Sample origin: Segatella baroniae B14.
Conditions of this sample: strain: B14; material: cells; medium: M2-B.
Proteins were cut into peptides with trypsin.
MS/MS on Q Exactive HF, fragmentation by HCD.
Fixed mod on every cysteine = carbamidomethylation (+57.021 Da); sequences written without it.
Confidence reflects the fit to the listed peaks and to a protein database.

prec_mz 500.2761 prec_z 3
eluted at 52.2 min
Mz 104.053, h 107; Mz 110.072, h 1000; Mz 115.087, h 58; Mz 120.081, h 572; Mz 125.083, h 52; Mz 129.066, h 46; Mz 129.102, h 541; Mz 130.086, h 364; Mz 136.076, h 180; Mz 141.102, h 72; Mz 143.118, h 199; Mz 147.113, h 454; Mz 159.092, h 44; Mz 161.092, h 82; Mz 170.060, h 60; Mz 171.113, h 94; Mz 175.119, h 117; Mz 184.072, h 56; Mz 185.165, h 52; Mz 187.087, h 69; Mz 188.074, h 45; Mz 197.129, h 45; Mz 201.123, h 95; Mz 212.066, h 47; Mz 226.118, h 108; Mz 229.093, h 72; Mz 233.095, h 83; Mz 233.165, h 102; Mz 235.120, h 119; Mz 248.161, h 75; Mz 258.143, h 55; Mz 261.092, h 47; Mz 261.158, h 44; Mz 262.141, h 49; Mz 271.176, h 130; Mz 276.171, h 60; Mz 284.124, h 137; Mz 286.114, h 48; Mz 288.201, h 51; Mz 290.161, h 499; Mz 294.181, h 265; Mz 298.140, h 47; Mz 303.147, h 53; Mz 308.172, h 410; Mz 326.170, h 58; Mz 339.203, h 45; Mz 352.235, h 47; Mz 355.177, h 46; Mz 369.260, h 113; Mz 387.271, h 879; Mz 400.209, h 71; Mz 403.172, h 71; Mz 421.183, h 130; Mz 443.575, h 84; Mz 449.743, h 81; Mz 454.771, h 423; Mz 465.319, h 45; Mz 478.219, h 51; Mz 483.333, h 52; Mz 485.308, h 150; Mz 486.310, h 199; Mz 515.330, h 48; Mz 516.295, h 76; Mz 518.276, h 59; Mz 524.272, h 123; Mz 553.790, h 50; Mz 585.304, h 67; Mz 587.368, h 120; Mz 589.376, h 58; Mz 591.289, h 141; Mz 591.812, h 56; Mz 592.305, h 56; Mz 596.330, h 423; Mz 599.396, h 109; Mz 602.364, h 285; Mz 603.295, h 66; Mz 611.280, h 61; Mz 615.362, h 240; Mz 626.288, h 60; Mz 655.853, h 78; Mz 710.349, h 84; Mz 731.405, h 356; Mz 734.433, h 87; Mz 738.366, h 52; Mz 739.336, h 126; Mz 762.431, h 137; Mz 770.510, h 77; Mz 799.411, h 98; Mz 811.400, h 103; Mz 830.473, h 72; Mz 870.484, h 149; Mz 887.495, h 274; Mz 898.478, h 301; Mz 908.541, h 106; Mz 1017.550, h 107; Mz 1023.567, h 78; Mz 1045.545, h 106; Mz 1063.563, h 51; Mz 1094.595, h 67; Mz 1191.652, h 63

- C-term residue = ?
  K, lysine.

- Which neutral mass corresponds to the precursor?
  First m/z − 1.00728, then × 3: 1497.806 Da.

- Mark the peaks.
  y1 +K = 147.113 | y2 +F = 294.181 | y3 2+ +V = 197.129 | y5 +PV = 589.376 | y7 +YR = 908.541 | y7 2+ = 454.771 | y8 +D = 1023.567 | y9 +A = 1094.595 | y10 +P = 1191.652 | y10 2+ = 596.330 | y11 3+ +H = 443.575 | b2 +GI = 171.113 | b3 +H = 308.172 | b6 +PAD = 591.289 | b10 2+ = 553.790 | y1-H2O = 129.102 | y1-NH3 = 130.086 | y2-H2O = 276.171 | y11-H2O 2+ = 655.853 | b3-H2O = 290.161 | a2 = 143.118 | int. PAD = 284.124 | int. HPAD = 421.183 | int. YRPV = 516.295 | Imm-H = 110.072 | Imm-F = 120.081 | Imm-Y = 136.076

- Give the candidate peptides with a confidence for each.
  GIHPADYRPVVFK - 99%